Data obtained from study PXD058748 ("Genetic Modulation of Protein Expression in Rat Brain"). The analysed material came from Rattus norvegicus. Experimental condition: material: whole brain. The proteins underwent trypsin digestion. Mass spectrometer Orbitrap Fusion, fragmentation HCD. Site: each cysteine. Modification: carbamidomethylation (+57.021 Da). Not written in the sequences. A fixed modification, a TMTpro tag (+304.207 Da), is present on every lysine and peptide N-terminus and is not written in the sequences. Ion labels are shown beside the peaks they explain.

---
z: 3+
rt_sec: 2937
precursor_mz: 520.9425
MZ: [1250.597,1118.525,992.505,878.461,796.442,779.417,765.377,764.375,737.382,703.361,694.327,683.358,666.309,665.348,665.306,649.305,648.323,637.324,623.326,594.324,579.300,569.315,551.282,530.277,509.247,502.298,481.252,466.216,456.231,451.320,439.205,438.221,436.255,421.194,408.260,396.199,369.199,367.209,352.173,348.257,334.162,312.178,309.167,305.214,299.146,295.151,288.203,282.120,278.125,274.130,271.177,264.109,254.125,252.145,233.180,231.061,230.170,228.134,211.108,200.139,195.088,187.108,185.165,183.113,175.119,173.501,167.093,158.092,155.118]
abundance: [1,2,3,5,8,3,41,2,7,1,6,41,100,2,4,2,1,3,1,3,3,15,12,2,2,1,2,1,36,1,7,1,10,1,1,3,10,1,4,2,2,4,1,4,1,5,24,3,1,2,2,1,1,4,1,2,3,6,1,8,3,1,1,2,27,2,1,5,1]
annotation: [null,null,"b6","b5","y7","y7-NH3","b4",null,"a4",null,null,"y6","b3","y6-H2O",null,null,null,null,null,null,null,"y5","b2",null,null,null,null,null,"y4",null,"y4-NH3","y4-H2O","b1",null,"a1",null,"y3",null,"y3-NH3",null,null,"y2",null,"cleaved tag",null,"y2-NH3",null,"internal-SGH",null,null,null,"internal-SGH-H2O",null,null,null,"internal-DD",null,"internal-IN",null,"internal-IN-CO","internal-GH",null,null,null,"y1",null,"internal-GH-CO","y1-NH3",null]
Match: MDDVINISGHR (99%)
Elemental formula: C59[13C]7H110N18[15N]2O21S | Intensity explained: 80% | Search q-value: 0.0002 | Precursor neutral mass: 1559.806 Da